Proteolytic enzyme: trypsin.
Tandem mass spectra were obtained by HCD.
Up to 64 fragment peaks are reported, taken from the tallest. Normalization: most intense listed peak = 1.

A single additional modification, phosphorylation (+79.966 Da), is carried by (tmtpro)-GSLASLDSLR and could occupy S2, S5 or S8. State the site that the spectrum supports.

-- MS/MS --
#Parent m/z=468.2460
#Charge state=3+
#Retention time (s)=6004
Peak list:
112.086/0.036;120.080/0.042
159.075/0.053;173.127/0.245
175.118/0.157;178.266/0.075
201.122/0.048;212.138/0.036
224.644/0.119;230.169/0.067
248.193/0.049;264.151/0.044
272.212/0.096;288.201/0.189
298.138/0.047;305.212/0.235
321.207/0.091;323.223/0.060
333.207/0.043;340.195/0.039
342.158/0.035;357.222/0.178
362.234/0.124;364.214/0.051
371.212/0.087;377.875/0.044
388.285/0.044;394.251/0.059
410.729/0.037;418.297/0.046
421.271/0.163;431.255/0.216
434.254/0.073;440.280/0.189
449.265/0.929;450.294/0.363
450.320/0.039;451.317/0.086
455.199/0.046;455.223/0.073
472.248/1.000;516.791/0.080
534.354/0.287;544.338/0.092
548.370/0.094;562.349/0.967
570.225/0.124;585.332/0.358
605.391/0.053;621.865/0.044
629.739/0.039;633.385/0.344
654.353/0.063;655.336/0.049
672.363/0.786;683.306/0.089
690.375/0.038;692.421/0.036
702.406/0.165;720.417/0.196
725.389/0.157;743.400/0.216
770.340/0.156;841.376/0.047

y4 at 570.225, y5 at 683.306 and b5 at 720.417 can be explained by S8 but not by S5. Fits S8, not S2: b2 at 449.265, b3 at 562.349 and b4 at 633.385. Site = S8; peptide = (tmtpro)-GSLASLDS(ph)LR.

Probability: 0.99
Assignments:
112.086,immonium R-NH3
159.075,internal-AS
173.127,internal-SL-CO
175.118,y1
201.122,internal-SL
288.201,y2
305.212,intact tag
342.158,y5 2+
357.222,y3-H3PO4
362.234,b1
421.271,a2
431.255,b2-H2O
449.265,b2
455.199,y3
472.248,y4-H3PO4
534.354,a3
544.338,b3-H2O
562.349,b3
570.225,y4
585.332,y5-H3PO4
605.391,a4
633.385,b4
672.363,y6-H3PO4
683.306,y5
692.421,a5
702.406,b5-H2O
720.417,b5
743.400,y7-H3PO4
770.340,y6
841.376,y7